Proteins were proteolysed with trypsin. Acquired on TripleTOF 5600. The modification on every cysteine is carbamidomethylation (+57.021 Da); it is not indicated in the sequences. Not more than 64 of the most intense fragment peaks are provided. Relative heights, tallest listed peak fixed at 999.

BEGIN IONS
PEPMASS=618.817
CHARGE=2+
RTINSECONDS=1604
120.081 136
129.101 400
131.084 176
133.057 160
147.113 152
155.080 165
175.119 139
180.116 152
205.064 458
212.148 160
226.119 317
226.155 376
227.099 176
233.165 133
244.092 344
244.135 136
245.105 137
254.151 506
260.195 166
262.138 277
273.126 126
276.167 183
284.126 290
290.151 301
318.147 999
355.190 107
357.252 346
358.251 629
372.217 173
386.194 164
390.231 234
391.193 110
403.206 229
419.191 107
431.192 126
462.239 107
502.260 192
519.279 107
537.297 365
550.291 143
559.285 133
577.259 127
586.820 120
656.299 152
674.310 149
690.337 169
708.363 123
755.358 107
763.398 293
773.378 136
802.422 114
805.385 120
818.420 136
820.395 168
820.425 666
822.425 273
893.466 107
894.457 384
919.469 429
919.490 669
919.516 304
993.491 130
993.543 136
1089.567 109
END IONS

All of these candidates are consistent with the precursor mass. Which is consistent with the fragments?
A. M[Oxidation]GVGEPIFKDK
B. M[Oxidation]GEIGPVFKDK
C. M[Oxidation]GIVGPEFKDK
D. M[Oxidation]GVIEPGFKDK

The answer is C, M[Oxidation]GIVGPEFKDK. Looking at matched b and y ions, we get 5 for A, 5 for B, 9 for C and 6 for D.

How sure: firm, 99%
Fragment matches:
ion	m/z
immonium F	120.081
y1-H2O	129.101
y1	147.113
b2	205.064
b3-CH4SO	254.151
y2	262.138
int. GPE	284.126
a3	290.151
b3	318.147
y3-H2O	372.217
y3	390.231
int. GPEF	431.192
y4	537.297
precursor-CH4SO^2+	586.820
y6	763.398
y7-H2O	802.422
y7	820.425
y8	919.490